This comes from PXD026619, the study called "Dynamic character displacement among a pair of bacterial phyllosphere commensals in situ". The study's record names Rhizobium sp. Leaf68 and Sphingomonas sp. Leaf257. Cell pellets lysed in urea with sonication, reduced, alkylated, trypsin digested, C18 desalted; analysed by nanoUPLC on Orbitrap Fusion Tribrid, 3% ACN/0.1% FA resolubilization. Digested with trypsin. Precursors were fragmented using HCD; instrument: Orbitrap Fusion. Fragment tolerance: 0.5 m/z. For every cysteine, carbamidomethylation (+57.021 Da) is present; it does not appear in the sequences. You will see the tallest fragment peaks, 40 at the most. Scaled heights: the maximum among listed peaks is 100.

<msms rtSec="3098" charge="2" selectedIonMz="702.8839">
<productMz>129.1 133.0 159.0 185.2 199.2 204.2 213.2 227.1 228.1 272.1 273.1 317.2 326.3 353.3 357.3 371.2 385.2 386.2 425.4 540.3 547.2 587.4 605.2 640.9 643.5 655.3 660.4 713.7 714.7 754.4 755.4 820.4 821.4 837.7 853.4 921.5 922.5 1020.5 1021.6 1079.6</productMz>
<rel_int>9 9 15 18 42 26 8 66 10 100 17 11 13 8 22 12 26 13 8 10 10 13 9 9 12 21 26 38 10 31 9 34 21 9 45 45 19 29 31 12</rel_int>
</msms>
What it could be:
1. SAIIVTGTDTEIGK [confident]
Precursor error: +1.8 ppm
Backbone bonds with an ion: 8 of 13
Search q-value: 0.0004
From protein: ATP-dependent dethiobiotin synthetase BioD (bioD, A0ABU5LR64)
Order not shown by the fragments: S1-A2, G7-D9, T10-E11, G13-K14
Interpreted peaks: y_1-H2O 129.1 | b_2 159.0 | y_2 204.2 | b_3 272.1 | y_3 317.2 | a_4 357.3 | b_4 385.2 | y_5 547.2 | y_8 820.4 | y_8 13C 821.4 | y_9 921.5 | y_9 13C 922.5 | y_10 1020.5